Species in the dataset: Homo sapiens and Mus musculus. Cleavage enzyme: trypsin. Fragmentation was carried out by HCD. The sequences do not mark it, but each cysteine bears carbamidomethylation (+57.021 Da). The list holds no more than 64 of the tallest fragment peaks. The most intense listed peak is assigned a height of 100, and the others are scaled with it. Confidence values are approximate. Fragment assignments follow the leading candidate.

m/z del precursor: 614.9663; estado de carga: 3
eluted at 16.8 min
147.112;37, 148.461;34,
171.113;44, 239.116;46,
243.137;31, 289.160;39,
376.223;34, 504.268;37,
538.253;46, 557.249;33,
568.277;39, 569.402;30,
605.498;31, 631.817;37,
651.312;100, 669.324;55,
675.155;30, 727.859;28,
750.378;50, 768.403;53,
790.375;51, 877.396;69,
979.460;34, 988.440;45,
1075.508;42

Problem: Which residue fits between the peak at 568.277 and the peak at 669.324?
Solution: The gap comes to 101.047. The residue that fits is threonine (T), residue mass 101.048.

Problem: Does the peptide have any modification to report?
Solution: No.

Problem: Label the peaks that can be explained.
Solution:
* 147.112 = y1
* 376.223 = y3
* 504.268 = y4
* 790.375 = y7
* 877.396 = y8
* 1075.508 = y10
* 538.253 = y10(2+)
* 239.116 = b2
* 568.277 = b5
* 669.324 = b6
* 768.403 = b7
* 651.312 = b6-18
* 750.378 = b7-18

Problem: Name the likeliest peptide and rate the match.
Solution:
  THTEVTVPTSNGDQTQK | 0.99

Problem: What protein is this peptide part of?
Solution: Protein 4.1 (Epb41, P48193, Mus musculus), residues 613 to 629.

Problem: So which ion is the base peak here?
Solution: The ion at m/z 651.312 is b6-18, corresponding to the first 6 residues (THTEVT), charge 1+ after loss of water.

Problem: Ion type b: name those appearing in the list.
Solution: b2, b5, b6 and b7.